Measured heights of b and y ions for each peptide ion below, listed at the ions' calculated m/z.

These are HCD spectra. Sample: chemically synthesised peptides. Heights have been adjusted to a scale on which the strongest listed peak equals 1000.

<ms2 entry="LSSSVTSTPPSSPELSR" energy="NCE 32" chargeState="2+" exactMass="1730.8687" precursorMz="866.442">
<mz>969.500 1258.627 1157.580 1070.548 485.254 872.447 201.123 601.330 375.187 375.235 288.155 175.119 688.362 262.151 474.256 575.304 775.394 1357.696 436.727 763.383 662.336 1444.728 1531.760 535.777 1228.606 1618.792</mz>
<h>1000 221 138 126 122 91 81 75 52 36 33 30 29 25 23 23 23 19 14 9 6 5 4 4 3 2</h>
<label>"y9" "y12" "y11" "y10" "y9++" "y8" "b2" "y5" "b4" "y3" "b3" "y1" "y6" "y2" "b5" "b6" "y7" "y13" "y8++" "b8" "b7" "y14" "y15" "y10++" "b13" "y16"</label>
</ms2>

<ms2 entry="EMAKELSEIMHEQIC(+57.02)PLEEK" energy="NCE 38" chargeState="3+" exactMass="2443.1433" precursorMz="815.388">
<mz>615.335 147.113 775.365 276.155 261.090 405.198 1145.551 778.858 888.450 641.808 589.265 460.222 1016.508 918.424 835.400 1031.508 518.282 1282.610 714.828 702.349 332.127 388.186</mz>
<h>1000 512 499 468 398 277 259 234 222 195 182 177 154 139 122 79 73 67 65 63 50 50</h>
<label>"y5" "y1" "y6" "y2" "b2" "y3" "y9" "b13++" "y7" "y10++" "b5" "b4" "y8" "b8" "b14++" "b9" "y4" "y10" "b12++" "b6" "b3" "y6++"</label>
</ms2>

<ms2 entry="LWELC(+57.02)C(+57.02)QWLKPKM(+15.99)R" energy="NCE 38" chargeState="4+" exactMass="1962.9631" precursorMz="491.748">
<mz>547.302 300.171 429.213 675.397 175.119 711.844 487.784 788.481 631.828 338.202 768.386 542.297 274.155 394.744 974.560 551.813 832.907 450.249 322.154 474.898 702.328 1102.619</mz>
<h>1000 531 392 317 260 219 212 180 164 153 121 110 105 98 83 61 58 45 41 31 21 18</h>
<label>"y4" "b2" "b3" "y5" "y1" "y10++" "y7++" "y6" "y9++" "y5++" "y11++" "b4" "y4++" "y6++" "y7" "y8++" "y12++" "y3" "y2" "y10+++" "b5" "y8"</label>
</ms2>

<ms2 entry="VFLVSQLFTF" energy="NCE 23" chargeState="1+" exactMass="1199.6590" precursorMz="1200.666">
<mz>787.471 934.540 1035.587 674.387 742.377 459.297 360.228 655.345 546.329 954.529 841.445</mz>
<h>1000 687 483 306 154 141 93 70 68 58 55</h>
<label>"b7" "b8" "b9" "b6" "y6" "b4" "b3" "y5" "b5" "y8" "y7"</label>
</ms2>

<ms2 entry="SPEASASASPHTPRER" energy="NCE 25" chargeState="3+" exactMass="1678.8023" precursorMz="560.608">
<mz>648.326 683.845 748.366 604.810 569.292 314.135 385.172 185.092 490.257 525.776 472.204 543.241</mz>
<h>1000 851 531 526 489 279 224 206 162 156 99 59</h>
<label>"y12++" "y13++" "y14++" "y11++" "y10++" "b3" "b4" "b2" "y8++" "y9++" "b5" "b6"</label>
</ms2>

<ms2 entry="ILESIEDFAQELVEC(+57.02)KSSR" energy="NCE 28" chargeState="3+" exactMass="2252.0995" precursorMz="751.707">
<mz>1013.973 949.452 849.394 227.175 905.936 784.872 1070.515 727.359 356.218 443.250 349.183 865.420 175.119 653.825 766.351 637.309 618.306</mz>
<h>1000 674 522 505 287 193 185 96 95 76 72 71 41 33 31 30 24</h>
<label>"y17++" "y16++" "y14++" "b2" "y15++" "y13++" "y18++" "y12++" "b3" "b4" "y3" "y7" "y1" "y11++" "y6" "y5" "y10++"</label>
</ms2>

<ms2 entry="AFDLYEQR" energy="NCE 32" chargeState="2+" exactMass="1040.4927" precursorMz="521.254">
<mz>823.394 595.283 708.367 334.140 219.113 303.178 432.220 175.119 970.463 447.224 298.145 485.735 354.687</mz>
<h>1000 576 430 385 237 220 181 84 35 12 6 4 4</h>
<label>"y6" "y4" "y5" "b3" "b2" "y2" "y3" "y1" "y7" "b4" "y4++" "y7++" "y5++"</label>
</ms2>

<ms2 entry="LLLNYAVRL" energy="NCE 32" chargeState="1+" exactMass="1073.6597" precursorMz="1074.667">
<mz>961.583 943.572 617.366 227.175 688.403 454.302 458.309 787.471 621.372 288.203 340.259 735.415 848.499</mz>
<h>1000 132 60 58 53 52 47 29 24 23 23 22 19</h>
<label>"y8" "b8" "b5" "b2" "b6" "b4" "y4" "b7" "y5" "y2" "b3" "y6" "y7"</label>
</ms2>

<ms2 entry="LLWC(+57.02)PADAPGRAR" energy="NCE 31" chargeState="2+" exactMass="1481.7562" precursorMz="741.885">
<mz>627.369 628.801 910.485 856.402 455.746 535.762 314.188 573.285 175.119 413.255 685.343 227.175 556.331 1070.516 1256.595 813.433 246.156 1237.615 1308.652 927.439</mz>
<h>1000 343 333 222 219 201 187 177 177 145 107 103 98 89 51 37 34 33 31 14</h>
<label>"y6" "y11++" "y9" "b7" "y9++" "y10++" "y6++" "b4" "y1" "b3" "y12++" "b2" "y5" "y10" "y11" "y8" "y2" "b11" "b12" "b8"</label>
</ms2>